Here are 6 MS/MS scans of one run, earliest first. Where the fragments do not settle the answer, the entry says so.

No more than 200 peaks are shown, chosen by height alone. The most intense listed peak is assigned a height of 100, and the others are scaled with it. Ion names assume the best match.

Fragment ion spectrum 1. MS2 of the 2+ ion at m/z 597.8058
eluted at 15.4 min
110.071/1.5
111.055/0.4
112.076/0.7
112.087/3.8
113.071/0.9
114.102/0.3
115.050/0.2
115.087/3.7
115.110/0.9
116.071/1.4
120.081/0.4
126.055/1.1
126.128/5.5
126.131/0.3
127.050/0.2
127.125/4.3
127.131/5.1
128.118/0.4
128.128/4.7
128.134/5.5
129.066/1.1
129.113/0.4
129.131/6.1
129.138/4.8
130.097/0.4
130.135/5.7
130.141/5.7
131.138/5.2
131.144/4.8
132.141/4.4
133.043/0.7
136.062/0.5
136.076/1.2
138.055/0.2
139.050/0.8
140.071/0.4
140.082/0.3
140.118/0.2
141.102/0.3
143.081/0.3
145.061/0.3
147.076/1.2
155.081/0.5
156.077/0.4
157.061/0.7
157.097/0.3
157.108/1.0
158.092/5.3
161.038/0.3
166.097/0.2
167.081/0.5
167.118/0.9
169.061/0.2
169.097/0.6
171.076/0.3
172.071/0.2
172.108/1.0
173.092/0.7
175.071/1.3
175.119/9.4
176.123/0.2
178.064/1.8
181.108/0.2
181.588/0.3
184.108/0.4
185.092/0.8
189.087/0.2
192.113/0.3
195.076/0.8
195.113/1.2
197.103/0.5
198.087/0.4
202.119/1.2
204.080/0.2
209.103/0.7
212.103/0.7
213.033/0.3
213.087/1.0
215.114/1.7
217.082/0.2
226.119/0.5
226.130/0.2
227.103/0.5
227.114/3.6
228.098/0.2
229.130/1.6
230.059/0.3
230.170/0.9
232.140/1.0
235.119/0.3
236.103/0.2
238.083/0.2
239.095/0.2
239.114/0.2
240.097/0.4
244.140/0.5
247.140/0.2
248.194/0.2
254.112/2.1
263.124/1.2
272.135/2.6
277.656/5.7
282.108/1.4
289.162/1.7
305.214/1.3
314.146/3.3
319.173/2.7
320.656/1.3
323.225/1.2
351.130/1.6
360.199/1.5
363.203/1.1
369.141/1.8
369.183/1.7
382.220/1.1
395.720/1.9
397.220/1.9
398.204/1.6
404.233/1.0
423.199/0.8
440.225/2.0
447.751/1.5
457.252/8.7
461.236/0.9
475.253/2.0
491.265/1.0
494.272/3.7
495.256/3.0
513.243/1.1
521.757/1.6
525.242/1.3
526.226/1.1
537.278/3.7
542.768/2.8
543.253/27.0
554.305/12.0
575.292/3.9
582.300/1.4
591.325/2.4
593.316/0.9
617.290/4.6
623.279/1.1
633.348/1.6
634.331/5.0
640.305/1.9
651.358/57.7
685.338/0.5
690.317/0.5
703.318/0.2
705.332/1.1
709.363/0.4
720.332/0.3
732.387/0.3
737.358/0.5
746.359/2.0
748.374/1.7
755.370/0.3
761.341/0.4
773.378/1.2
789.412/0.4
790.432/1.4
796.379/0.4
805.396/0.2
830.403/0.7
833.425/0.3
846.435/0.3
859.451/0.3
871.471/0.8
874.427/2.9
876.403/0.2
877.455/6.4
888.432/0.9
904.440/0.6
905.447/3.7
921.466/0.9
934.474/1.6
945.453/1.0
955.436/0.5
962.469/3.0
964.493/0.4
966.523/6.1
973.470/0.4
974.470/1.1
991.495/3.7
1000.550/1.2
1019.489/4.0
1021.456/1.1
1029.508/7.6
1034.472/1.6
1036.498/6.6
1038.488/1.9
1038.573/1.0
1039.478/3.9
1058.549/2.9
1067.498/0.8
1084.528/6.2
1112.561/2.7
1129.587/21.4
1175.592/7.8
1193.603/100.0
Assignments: imm. R-NH3 (112.087) | tag reporter (126.128) | tag reporter (126.131) | tag reporter (127.125) | tag reporter (127.131) | tag reporter (128.128) | tag reporter (128.134) | imm. R (129.113) | tag reporter (129.131) | tag reporter (129.138) | tag reporter (130.135) | tag reporter (130.141) | tag reporter (131.138) | tag reporter (131.144) | tag reporter (132.141) | imm. C(cam) (133.043) | y1-H2O (157.108) | y1-NH3 (158.092) | y1 (175.119) | y1 iso1 (176.123) | y2-NH3 (215.114) | y5++ (229.130) | y2 (232.140) | y3-NH3 (272.135) | y3 (289.162) | intact tag (305.214) | y4 (360.199) | y5-NH3 (440.225) | y5 (457.252) | a4 (709.363) | b4-NH3 (720.332) | b4 (737.358) | a6 (877.455) | b6 (905.447) | a7 (934.474) | b7 (962.469) | a8 (991.495) | b8 (1019.489) | precursor (1193.603)
Proposed sequence: (+304.21)-NASC(+57.02)PAGGR with an M+1 precursor
Confidence in the match: high
Cleavages seen: 5 of 8 | Protein's organism: Mus musculus | Order not shown by the fragments: N1-C4

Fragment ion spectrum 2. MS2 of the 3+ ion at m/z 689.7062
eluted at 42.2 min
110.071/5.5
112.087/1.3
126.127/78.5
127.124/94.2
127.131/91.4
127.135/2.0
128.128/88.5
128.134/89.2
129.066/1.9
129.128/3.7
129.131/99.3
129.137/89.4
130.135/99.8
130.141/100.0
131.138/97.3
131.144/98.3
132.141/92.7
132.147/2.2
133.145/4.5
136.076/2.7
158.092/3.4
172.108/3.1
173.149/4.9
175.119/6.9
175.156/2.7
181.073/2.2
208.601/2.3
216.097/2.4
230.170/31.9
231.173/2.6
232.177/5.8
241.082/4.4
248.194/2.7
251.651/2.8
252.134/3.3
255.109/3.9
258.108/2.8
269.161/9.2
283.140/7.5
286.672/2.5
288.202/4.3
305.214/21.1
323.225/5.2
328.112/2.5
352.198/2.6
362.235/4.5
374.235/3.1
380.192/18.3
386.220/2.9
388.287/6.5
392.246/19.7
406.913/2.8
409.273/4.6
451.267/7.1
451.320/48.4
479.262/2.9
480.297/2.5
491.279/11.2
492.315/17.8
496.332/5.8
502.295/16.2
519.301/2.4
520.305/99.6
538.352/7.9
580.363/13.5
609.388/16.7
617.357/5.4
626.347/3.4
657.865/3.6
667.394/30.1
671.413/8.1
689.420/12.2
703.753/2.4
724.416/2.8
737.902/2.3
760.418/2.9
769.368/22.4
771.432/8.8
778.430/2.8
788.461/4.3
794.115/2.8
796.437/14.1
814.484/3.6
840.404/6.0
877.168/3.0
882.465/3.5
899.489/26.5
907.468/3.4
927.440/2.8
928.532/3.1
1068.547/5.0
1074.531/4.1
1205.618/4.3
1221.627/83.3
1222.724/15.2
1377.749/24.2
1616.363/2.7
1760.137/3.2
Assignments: tag reporter (126.127) | tag reporter (127.124) | tag reporter (127.131) | tag reporter (127.135) | tag reporter (128.128) | tag reporter (128.134) | tag reporter (129.128) | tag reporter (129.131) | tag reporter (129.137) | tag reporter (130.135) | tag reporter (130.141) | tag reporter (131.138) | tag reporter (131.144) | tag reporter (132.141) | tag reporter (132.147) | tag reporter (133.145) | SQ internal (216.097) | PPG internal (252.134) | QE internal (258.108) | PGQ internal (283.140) | intact tag (305.214) | QPPG internal (380.192) | b1 (392.246) | y1 (451.320) | PPGQV internal (479.262) | a2 (492.315) | b2-H2O (502.295) | b2 (520.305) | y2 (580.363) | b3 (617.357) | y3 (667.394) | b5 (771.432) | y4-H2O (778.430) | y4 (796.437) | b6-NH3 (882.465) | b6 (899.489) | y5-NH3 (907.468) | y7 (1068.547)
Proposed sequence: (+304.21)-SQPPGQVGSQESEK(+304.21) with an M+1 precursor
Confidence in the match: very high
Cleavages seen: 10 of 13 | Protein's organism: Mus musculus | Order not shown by the fragments: P4-G5, G8-Q10

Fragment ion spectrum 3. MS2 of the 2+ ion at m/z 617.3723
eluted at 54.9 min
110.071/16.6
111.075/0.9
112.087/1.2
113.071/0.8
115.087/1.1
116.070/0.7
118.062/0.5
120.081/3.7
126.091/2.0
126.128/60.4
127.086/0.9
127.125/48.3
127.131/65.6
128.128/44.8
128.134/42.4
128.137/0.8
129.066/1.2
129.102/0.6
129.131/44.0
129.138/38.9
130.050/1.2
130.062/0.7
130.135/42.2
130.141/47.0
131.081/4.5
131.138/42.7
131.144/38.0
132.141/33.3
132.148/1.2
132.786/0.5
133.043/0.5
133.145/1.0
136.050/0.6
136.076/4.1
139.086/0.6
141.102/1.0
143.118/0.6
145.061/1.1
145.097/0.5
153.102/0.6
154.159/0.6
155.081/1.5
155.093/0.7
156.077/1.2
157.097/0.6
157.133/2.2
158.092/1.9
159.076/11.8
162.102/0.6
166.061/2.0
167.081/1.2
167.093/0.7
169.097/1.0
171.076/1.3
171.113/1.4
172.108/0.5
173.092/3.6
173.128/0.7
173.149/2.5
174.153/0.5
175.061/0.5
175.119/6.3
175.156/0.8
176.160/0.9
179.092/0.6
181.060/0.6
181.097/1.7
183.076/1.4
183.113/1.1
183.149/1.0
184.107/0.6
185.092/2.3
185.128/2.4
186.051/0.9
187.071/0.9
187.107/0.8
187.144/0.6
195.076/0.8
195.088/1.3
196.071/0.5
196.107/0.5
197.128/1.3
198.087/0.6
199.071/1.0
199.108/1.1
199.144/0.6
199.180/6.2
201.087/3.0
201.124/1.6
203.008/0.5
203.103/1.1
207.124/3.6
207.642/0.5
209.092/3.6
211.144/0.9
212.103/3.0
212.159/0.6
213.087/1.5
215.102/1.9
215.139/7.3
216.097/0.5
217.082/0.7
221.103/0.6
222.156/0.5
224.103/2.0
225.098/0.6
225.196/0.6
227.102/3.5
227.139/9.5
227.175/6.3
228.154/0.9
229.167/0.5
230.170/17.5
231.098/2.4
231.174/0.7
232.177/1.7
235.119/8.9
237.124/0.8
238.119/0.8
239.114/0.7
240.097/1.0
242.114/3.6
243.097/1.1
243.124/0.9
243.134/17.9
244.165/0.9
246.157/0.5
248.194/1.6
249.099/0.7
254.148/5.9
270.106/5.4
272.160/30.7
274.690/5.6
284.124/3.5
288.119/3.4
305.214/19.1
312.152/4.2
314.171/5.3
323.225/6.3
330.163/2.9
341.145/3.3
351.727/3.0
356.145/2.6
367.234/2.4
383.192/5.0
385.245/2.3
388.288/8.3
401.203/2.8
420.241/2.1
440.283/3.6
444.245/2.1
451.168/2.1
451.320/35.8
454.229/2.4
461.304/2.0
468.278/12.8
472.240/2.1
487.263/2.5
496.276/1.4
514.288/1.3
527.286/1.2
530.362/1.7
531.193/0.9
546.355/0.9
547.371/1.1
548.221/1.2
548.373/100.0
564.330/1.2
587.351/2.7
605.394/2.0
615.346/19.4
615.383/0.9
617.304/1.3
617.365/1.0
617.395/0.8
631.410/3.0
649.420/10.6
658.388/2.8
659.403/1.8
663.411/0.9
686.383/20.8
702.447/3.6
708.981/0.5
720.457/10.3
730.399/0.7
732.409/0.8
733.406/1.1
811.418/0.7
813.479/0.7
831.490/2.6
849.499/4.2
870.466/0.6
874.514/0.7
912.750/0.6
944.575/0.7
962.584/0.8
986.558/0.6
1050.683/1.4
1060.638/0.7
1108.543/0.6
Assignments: tag reporter (126.128) | tag reporter (127.125) | tag reporter (127.131) | tag reporter (128.128) | tag reporter (128.134) | tag reporter (128.137) | tag reporter (129.131) | tag reporter (129.138) | tag reporter (130.135) | tag reporter (130.141) | tag reporter (131.138) | tag reporter (131.144) | tag reporter (132.141) | tag reporter (132.148) | tag reporter (133.145) | AT-CO internal (145.097) | AT-H2O internal (155.081) | AI-CO internal (157.133) | b2 (159.076) | TP-CO internal (171.113) | AT internal (173.092) | TP-H2O internal (181.097) | EA-H2O internal (183.076) | AI internal (185.128) | TP internal (199.108) | IL-CO internal (199.180) | EA internal (201.087) | LE-CO internal (215.139) | IL internal (227.175) | LE internal (243.134) | a3 (244.165) | b3-H2O (254.148) | b3 (272.160) | intact tag (305.214) | LEA internal (314.171) | y4-H2O++ (351.727) | b4-H2O (367.234) | b4 (385.245) | y1 (451.320) | b5-H2O (496.276) | b5 (514.288) | y2-H2O (530.362) | y2 (548.373) | y3-H2O (631.410) | y3 (649.420) | y4-H2O (702.447) | y4 (720.457) | y5-H2O (831.490) | y5 (849.499) | y6-H2O (944.575) | y6 (962.584)
Proposed sequence: SAILEATPK(+304.21)
Confidence in the match: very high
Cleavages seen: 7 of 8 | Protein's organism: Mus musculus | Order not shown by the fragments: S1-A2

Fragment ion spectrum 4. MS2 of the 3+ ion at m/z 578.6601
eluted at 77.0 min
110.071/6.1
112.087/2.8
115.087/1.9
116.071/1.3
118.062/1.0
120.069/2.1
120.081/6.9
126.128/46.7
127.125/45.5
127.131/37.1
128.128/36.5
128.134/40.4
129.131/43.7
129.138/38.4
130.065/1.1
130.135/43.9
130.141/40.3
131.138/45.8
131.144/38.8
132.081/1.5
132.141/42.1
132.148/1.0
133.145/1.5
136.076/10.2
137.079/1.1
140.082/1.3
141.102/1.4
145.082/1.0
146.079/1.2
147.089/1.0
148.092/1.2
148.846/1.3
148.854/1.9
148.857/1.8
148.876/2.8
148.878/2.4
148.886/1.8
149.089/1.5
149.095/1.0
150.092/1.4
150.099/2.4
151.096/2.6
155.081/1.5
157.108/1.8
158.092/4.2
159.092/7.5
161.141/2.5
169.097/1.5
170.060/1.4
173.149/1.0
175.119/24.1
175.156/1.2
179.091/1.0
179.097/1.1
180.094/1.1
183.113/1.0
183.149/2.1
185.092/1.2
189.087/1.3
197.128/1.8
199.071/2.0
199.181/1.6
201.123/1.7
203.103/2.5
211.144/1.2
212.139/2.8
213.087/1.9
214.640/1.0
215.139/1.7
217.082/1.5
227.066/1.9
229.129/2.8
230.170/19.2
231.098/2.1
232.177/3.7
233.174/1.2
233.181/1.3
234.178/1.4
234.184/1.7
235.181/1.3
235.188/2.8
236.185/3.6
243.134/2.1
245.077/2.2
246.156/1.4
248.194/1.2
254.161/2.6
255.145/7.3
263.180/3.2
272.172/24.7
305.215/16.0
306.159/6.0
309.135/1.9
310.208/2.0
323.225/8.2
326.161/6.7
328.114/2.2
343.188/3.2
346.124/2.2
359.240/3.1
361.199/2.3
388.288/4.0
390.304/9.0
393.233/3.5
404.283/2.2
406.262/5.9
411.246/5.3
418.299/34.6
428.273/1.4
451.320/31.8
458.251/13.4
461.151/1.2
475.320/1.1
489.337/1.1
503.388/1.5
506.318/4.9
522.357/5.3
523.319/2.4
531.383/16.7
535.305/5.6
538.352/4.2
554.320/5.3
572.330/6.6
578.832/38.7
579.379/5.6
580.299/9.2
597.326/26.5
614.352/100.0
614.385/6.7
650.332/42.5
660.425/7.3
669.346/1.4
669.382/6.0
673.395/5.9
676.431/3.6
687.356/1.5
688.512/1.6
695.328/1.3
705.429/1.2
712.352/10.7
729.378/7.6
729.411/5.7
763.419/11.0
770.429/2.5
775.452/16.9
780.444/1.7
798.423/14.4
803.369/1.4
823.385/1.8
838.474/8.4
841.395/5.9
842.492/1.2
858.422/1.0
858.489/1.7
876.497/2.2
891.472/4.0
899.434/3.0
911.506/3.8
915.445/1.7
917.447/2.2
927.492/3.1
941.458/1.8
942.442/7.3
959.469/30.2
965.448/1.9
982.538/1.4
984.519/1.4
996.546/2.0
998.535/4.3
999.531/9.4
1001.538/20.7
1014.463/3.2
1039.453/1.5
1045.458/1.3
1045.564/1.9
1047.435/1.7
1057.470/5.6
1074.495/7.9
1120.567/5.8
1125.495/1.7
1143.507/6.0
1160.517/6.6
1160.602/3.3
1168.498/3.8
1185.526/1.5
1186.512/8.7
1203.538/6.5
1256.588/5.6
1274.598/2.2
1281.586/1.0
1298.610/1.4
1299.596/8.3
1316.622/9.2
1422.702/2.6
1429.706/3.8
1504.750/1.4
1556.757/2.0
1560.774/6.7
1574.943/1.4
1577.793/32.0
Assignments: tag reporter (126.128) | tag reporter (127.125) | tag reporter (127.131) | tag reporter (128.128) | tag reporter (128.134) | tag reporter (129.131) | tag reporter (129.138) | tag reporter (130.135) | tag reporter (130.141) | tag reporter (131.138) | tag reporter (131.144) | tag reporter (132.141) | tag reporter (132.148) | tag reporter (133.145) | imm. Y (136.076) | imm. Y iso1 (137.079) | intact tag (305.215) | b1 (406.262) | y1 (451.320) | b2 (535.305) | y2 (614.385) | b3 (650.332) | y3 (729.411) | b4 (763.419) | y4 (842.492) | b5 (891.472)
Proposed sequence: (+304.21)-TEDIQLDYK(+304.21) with an M+1 precursor
Confidence in the match: high
Cleavages seen: 8 of 8 | Protein's organism: Mus musculus | Order not shown by the fragments: none

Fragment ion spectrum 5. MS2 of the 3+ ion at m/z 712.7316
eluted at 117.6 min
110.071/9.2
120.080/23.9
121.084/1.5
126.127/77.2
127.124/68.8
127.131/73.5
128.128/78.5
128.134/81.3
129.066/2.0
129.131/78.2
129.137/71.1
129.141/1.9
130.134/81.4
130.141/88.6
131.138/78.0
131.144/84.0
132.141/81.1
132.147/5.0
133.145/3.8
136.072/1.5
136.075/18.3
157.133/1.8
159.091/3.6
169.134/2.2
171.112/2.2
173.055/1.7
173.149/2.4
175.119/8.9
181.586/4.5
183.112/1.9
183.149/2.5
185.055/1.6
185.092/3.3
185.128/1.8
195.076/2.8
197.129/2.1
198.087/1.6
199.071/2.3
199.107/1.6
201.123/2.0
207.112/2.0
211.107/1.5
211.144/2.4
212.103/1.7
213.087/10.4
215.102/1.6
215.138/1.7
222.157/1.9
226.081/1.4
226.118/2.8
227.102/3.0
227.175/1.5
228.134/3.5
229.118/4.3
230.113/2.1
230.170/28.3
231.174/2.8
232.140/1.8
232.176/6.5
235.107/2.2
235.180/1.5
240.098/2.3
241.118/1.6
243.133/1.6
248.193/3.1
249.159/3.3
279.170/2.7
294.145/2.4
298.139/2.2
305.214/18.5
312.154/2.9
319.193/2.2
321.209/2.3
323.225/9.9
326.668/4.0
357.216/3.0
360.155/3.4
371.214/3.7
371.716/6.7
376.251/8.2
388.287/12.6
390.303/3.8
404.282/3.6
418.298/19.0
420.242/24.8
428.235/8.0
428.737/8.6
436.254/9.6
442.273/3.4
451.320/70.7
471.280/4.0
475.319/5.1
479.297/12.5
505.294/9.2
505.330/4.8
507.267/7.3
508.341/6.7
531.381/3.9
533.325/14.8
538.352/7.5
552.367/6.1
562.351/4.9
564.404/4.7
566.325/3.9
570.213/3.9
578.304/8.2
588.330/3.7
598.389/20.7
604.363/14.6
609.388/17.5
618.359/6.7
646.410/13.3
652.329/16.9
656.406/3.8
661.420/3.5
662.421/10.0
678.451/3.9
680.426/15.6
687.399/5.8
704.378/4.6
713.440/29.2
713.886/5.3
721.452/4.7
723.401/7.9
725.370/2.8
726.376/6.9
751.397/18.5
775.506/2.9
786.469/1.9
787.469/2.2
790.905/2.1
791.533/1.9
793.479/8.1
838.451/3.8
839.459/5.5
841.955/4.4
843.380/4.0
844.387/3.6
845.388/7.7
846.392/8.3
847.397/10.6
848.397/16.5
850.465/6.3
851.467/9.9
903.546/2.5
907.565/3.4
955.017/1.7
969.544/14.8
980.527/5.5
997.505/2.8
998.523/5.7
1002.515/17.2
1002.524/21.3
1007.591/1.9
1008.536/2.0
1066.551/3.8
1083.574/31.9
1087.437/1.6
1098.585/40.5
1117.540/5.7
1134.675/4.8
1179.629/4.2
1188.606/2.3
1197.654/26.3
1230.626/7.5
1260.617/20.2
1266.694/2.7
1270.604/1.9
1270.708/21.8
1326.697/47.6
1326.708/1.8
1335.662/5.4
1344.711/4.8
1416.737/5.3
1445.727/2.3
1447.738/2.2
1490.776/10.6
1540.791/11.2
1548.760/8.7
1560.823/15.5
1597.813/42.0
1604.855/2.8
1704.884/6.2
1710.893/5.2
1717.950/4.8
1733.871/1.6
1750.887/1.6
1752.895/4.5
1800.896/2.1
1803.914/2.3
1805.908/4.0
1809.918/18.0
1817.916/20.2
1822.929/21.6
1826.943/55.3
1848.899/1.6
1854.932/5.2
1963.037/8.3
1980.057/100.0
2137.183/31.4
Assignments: imm. F (120.080) | imm. F iso1 (121.084) | tag reporter (126.127) | tag reporter (127.124) | tag reporter (127.131) | tag reporter (128.128) | tag reporter (128.134) | tag reporter (129.131) | tag reporter (129.137) | tag reporter (129.141) | tag reporter (130.134) | tag reporter (130.141) | tag reporter (131.138) | tag reporter (131.144) | tag reporter (132.141) | tag reporter (132.147) | tag reporter (133.145) | intact tag (305.214) | b1 (420.242) | y1 (451.320) | a2 (505.330) | y2 (508.341) | b2 (533.325) | b3 (646.410) | y4 (721.452) | b4 (793.479) | y13-NH3++ (850.465) | y7 (1002.515) | y8 (1117.540) | b7 (1134.675) | y9 (1230.626) | y11 (1490.776)
Proposed sequence: (+304.21)-DIIFLLDGSDNVGK(+304.21) plus a sodium ion in place of a proton (+21.982 Da), site not determined
Confidence in the match: high
Protein's organism: Mus musculus

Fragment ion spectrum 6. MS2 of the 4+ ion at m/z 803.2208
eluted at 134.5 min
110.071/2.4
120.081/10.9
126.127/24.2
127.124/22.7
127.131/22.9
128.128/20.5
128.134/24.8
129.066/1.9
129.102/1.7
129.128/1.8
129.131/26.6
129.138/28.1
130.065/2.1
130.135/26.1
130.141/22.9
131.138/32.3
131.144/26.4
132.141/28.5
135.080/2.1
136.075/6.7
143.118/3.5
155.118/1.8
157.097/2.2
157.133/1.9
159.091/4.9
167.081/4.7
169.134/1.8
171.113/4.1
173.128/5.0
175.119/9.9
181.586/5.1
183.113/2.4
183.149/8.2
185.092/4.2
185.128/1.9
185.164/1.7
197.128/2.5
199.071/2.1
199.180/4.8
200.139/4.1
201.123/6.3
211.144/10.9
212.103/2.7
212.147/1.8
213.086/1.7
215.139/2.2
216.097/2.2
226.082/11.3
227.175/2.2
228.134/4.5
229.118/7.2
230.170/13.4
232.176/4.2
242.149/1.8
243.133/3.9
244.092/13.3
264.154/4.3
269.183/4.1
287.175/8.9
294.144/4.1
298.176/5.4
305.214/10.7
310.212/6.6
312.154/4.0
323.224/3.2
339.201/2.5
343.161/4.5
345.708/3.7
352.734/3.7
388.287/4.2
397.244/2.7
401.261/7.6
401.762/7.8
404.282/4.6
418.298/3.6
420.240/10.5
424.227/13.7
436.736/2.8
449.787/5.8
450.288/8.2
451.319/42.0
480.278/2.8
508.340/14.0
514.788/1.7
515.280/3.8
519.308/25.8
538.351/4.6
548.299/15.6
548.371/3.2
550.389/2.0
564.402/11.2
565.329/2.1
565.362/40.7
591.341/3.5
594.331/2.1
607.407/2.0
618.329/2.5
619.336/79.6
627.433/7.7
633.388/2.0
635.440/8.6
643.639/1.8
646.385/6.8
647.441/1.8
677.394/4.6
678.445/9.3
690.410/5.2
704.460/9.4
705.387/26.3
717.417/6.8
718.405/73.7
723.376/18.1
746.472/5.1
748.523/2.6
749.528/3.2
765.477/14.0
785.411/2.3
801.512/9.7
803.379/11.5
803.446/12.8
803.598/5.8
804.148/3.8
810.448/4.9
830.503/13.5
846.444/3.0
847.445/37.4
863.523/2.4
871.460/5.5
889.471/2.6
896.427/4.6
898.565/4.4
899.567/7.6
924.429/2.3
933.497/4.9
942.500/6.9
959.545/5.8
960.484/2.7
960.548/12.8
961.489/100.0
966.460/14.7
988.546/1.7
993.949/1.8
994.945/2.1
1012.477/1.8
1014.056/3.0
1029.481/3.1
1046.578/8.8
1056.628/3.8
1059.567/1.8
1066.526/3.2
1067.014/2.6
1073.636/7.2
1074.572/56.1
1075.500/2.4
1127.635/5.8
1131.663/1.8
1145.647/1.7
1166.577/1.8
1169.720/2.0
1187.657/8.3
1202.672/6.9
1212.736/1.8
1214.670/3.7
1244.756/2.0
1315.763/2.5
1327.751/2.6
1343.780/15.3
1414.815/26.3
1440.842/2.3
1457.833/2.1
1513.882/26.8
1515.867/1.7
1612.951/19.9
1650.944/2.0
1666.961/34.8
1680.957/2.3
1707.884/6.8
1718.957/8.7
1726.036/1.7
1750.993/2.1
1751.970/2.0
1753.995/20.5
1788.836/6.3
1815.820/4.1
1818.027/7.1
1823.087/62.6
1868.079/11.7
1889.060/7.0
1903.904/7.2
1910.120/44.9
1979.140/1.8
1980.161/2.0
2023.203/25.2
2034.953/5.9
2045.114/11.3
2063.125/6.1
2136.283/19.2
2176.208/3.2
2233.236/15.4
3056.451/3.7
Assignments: none
Proposed sequence: unassigned

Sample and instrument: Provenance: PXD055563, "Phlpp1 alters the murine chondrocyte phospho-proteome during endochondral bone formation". Organism of origin: Mus musculus. The sample: material: chondrocytes; extract: total protein (unenriched); fraction: 08. Enzymatic digestion was performed using trypsin. The instrument in this experiment was Orbitrap Fusion Lumos.